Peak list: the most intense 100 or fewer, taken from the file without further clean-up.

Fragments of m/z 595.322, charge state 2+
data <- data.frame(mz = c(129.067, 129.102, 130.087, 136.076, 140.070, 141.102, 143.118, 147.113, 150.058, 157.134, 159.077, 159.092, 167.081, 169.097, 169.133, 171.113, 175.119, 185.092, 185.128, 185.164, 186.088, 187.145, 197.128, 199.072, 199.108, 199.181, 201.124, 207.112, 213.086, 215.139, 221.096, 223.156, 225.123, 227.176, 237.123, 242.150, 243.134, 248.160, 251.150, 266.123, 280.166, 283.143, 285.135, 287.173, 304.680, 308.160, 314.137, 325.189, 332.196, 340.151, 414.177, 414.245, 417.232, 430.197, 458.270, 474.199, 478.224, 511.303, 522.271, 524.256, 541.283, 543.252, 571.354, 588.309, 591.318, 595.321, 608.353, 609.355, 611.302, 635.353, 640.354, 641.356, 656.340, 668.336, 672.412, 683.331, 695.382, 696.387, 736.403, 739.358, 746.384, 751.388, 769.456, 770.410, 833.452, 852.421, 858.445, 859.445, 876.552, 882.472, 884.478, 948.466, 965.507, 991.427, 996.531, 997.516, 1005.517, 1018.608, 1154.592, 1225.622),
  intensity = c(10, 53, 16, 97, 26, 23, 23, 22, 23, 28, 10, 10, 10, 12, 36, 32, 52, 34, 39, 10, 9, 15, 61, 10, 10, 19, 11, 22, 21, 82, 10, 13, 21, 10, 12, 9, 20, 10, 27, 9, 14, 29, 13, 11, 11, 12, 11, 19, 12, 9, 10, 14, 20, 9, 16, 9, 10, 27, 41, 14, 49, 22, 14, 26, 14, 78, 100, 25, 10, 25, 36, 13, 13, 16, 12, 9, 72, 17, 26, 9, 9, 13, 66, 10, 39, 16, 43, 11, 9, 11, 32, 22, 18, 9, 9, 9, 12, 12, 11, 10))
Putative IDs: {"LAFYSPPPAAR": "confident"}
Explained intensity: 30% | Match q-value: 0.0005 | Source protein: Chromosome partition protein Smc (smc, Q1LNG7) | Neutral mass: 1188.629 Da | Residues the ladder does not order: L1-A2, P8-A10
Fragment matches: 175.119: y1, 414.245: y4, 511.303: y5, 608.353: y6, 304.680: y6²⁺, 695.382: y7, 858.445: y8, 1005.517: y9, 185.128: b2, 332.196: b3, 591.318: y6-NH3, 997.516: b10-H2O, 157.134: a2, 595.321: precursor²⁺, 136.076: immonium Y, 609.355: y6 iso1, 696.387: y7 iso1, 859.445: y8 iso1

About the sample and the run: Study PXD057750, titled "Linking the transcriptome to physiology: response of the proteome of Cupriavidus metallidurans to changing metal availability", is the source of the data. Sample organism: Cupriavidus metallidurans CH34. Experimental condition: medium: Tris-buffered mineral salt medium with sodium gluconate. The proteins were cleaved with trypsin. The fragmentation method was HCD, and the measurements were made on Orbitrap Exploris 480.